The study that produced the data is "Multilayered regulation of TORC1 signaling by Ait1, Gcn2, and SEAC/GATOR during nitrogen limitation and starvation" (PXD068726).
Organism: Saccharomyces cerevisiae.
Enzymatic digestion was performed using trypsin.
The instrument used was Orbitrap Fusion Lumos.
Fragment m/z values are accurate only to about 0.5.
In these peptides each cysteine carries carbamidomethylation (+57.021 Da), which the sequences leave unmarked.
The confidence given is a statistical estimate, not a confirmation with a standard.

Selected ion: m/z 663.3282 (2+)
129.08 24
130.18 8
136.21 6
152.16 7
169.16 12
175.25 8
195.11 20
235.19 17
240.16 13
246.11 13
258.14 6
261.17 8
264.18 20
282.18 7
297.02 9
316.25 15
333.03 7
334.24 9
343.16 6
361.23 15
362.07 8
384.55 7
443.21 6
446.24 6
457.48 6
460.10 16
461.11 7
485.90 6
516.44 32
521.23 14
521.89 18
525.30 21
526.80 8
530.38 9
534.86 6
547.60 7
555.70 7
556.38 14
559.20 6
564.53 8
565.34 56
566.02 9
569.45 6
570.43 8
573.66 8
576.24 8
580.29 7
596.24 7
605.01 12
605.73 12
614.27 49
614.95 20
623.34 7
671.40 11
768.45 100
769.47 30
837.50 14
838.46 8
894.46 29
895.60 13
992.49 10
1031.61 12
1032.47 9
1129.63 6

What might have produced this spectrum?
VPHGS[Phospho]PPQLGTR
Match probability: 0.99
Competing matches: none close

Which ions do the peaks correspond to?
y7 at 768.45, y10^2 at 565.34, parent-98^2 at 614.27, y10-98^2 at 516.44, y7 iso1 at 769.47, y9-98 at 894.46, b5-98 at 460.10, b3-18 or y3-17 at 316.25, y5-18 or y10-18^2 at 556.38, y8-98 at 837.50, y10-98 at 1031.61, a2 at 169.16, y6 at 671.40, y9 at 992.49, b3 at 334.24, y8-98 iso1 at 838.46, y1 at 175.25, y3 at 333.03, y2-18 at 258.14, y10 at 1129.63, y4 at 446.24

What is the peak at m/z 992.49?
The signal at m/z 992.49 is annotated y9: the last 9 residues (GSPPQLGTR), charge 1+.

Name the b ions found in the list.
b3.